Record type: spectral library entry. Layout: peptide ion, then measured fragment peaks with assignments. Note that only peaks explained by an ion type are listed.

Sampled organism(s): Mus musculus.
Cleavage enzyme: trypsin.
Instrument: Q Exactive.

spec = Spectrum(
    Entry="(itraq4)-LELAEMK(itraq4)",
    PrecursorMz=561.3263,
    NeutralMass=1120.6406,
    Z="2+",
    mz=[102.0550,145.1080,185.1280,201.0870,215.1390,230.1980,243.1340,258.1930,291.2150,296.1610,314.1710,359.2410,387.2360,422.2550,443.2130,472.3250,500.3200,533.2870,551.2980,552.3200,571.3570,604.3210,622.3350,672.4070,700.4000,717.4050,735.4180,831.4400,846.4490,864.4620],
    intensity=[3,69,3,4,5,22,10,32,96,3,8,13,54,100,5,14,44,23,40,5,27,2,76,4,28,2,51,4,17,57],
    annotation=["imm. E","intact tag","int(LA)","int(AE)","int(EL-CO)","a1","int(EL)","b1","y1","int(ELA-H2O)","int(ELA)","a2","b2","y2","int(ELAE)","a3","b3","y3-H2O","y3","precursor-H2O^2","b4","y4-H2O","y4","a5","b5","y5-H2O","y5","b6","y6-H2O","y6"]
)
Assignment confidence: near certain